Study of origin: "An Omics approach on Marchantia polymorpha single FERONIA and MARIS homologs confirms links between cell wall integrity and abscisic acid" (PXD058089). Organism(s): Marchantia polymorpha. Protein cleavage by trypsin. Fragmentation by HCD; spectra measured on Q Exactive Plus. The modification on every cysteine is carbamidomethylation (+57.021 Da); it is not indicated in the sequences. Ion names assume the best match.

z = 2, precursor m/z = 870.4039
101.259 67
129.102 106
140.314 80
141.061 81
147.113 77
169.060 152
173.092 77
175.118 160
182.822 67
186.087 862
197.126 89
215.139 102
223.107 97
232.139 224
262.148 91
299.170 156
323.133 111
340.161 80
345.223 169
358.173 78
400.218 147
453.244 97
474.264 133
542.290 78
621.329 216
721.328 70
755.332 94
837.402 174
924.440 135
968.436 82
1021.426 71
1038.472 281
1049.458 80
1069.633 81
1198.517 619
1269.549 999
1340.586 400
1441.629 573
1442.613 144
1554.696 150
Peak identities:
| m/z | ion |
|---|---|
| 169.060 | b2-NH3 |
| 173.092 | int TA |
| 175.118 | y1 |
| 186.087 | b2 |
| 197.126 | int IT-H2O |
| 215.139 | int IT |
| 232.139 | y2 |
| 299.170 | b3 |
| 345.223 | y3 |
| 400.218 | b4 |
| 453.244 | b5-H2O |
| 474.264 | y4 |
| 542.290 | b6 |
| 621.329 | y5 |
| 721.328 | y13 2+ |
| 837.402 | y7 |
| 924.440 | y8 |
| 1038.472 | y9 |
| 1198.517 | y10 |
| 1269.549 | y11 |
| 1340.586 | y12 |
| 1441.629 | y13 |
| 1554.696 | y14 |
Best hit: GQITAACNSSEFELGR [0.99]
Elemental formula: C71H114N22O27S | Calculated mass: 1738.7944 Da | Explained intensity: 80% | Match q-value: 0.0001 | Precursor neutral mass: 1738.793 Da | Order taken from the database: G1-Q2, S10-E11